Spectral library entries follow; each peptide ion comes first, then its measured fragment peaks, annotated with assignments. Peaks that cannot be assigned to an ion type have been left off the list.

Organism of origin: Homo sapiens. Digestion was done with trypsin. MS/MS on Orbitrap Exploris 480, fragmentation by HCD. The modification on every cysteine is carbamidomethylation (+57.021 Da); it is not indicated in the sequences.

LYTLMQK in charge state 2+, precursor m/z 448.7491
1. 129.102(17.6) y1-H2O
2. 130.086(5.0) y1-NH3
3. 136.076(100.0) immonium Y
4. 147.113(12.3) y1
5. 187.144(12.3) internal-TL-CO
6. 197.130(3.6) internal-TL-H2O
7. 215.139(15.8) internal-TL
8. 249.160(42.3) a2
9. 257.162(12.7) y2-H2O
10. 258.145(19.6) y2-NH3
11. 260.107(11.6) internal-MQ
12. 275.170(14.4) y2
13. 277.157(7.0) b2
14. 346.181(3.9) internal-TLM
15. 360.192(13.2) b3-H2O
16. 378.203(5.2) b3
17. 406.209(20.2) y3
18. 519.294(9.3) y4
19. 602.330(3.8) y5-H2O
20. 603.314(4.7) y5-NH3
21. 620.344(36.4) y5
22. 765.397(9.1) y6-H2O
23. 783.413(16.4) y6
How sure: 0.99

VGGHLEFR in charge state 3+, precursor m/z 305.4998
1. 110.071(100.0) immonium H
2. 112.087(3.1) immonium R-NH3
3. 120.081(47.8) immonium F
4. 129.103(6.0) a2
5. 157.097(2.4) b2
6. 158.093(7.7) y1-NH3
7. 167.094(8.1) internal-GH-CO
8. 175.119(31.3) y1
9. 195.088(8.1) internal-GH
10. 223.156(8.7) internal-HL-CO
11. 251.150(10.4) internal-HL
12. 252.109(47.5) internal-GGH
13. 322.188(52.0) y2
14. 351.191(60.4) y5++
15. 365.192(5.1) internal-GGHL
16. 379.703(9.1) y6++
17. 399.208(4.5) y7-H2O++
18. 408.212(40.0) y7++
19. 433.222(4.5) y3-H2O
20. 451.230(40.6) y3
21. 564.315(81.5) y4
22. 701.376(4.0) y5
How sure: 0.99

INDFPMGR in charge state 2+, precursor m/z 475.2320
1. 112.088(7.3) immonium R-NH3
2. 120.081(59.9) immonium F
3. 158.091(12.5) y1-NH3
4. 175.119(59.4) y1
5. 200.139(13.0) a2
6. 211.108(7.4) b2-NH3
7. 228.135(18.8) b2
8. 232.139(8.2) y2
9. 343.161(52.8) b3
10. 363.183(8.4) y3
11. 443.204(14.7) y4-NH3
12. 460.232(100.0) y4
13. 607.300(77.0) y5
14. 722.331(49.6) y6
15. 819.332(10.5) y7-NH3
How sure: 0.99

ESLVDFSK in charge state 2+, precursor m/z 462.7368
1. 120.081(31.0) immonium F
2. 129.102(38.1) y1-H2O
3. 147.113(41.9) y1
4. 173.129(15.9) internal-SL-CO
5. 189.088(15.2) a2
6. 199.072(22.5) b2-H2O
7. 201.124(9.3) internal-SL
8. 234.144(55.9) y2
9. 235.107(14.5) internal-FS
10. 381.212(48.6) y3
11. 496.239(100.0) y4
12. 595.308(91.4) y5
13. 708.395(27.3) y6
How sure: 0.99

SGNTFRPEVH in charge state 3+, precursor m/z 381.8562
1. 110.071(54.7) immonium H
2. 112.087(2.4) immonium R-NH3
3. 117.066(25.2) a2
4. 120.081(11.4) immonium F
5. 127.050(4.0) b2-H2O
6. 145.061(21.2) b2
7. 156.077(100.0) y1
8. 172.072(4.3) internal-GN
9. 227.104(3.8) internal-PE
10. 237.135(2.7) y2-H2O
11. 255.145(14.6) y2
12. 273.121(2.9) internal-GNT
13. 319.175(2.4) y5++
14. 392.709(5.0) y6++
15. 405.224(2.1) internal-TFR
16. 434.230(1.9) y7-H2O++
17. 443.233(9.9) y7++
18. 481.240(7.1) y4
19. 491.252(2.2) y8-H2O++
20. 491.742(5.4) y8-NH3++
21. 500.253(6.2) y8++
22. 519.267(2.3) internal-NTFR
23. 519.761(1.7) y9-H2O++
24. 520.252(11.0) y9-NH3++
25. 528.766(9.7) y9++
26. 530.274(3.4) internal-FRPE
27. 620.316(1.8) y5-NH3
28. 637.346(2.3) y5
29. 784.405(7.6) y6
30. 885.454(5.3) y7
How sure: 0.99